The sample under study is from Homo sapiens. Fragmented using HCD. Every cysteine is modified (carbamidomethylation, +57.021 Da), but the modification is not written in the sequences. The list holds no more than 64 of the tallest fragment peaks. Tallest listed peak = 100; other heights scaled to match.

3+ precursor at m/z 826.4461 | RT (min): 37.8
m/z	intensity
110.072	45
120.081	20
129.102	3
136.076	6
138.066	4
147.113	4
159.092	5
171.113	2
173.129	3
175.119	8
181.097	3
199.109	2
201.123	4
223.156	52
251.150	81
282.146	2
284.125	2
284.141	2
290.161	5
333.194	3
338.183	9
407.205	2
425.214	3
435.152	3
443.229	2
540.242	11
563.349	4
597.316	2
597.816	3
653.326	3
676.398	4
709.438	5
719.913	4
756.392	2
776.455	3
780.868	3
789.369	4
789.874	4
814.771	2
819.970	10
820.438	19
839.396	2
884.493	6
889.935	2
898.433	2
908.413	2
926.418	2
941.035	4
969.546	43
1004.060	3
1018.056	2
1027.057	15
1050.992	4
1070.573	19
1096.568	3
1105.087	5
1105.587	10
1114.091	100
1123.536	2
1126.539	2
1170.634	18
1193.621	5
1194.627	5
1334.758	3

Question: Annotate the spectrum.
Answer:
175.119,y1 +R
709.438,y6
563.349,y9^2 +FLR
676.398,y11^2 +PE
719.913,y12^2 +S
776.455,y13^2 +L
819.970,y14^2 +S
884.493,y15^2 +E
941.035,y16^2 +L
969.546,y17^2 +G
1027.057,y18^2 +N[+0.9840]
1070.573,y19^2 +S
1114.091,y20^2 +S
1170.634,y21^2 +L
251.150,b2 +HL
338.183,b3 +S
425.214,b4 +S
540.242,b5 +N[+0.9840]
839.396,b8 +GLE
926.418,b9 +S
1126.539,b11 +LS
1334.758,y11-17
1018.056,y18-18^2
1105.087,y20-18^2
1105.587,y20-17^2
407.205,b4-18
908.413,b9-18
223.156,a2
898.433,a9
820.438,p-18^3
171.113,internal GL
173.129,internal LS-28
201.123,internal LS
110.072,H immonium
120.081,F immonium

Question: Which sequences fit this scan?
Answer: HLSSN[+0.9840]GLESLSPEFLRPVPQLR
Reliability: 99%

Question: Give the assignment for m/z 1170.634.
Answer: Identity of m/z 1170.634: y21^2 - the last 21 residues (LSSNGLESLSPEFLRPVPQLR), charge 2+.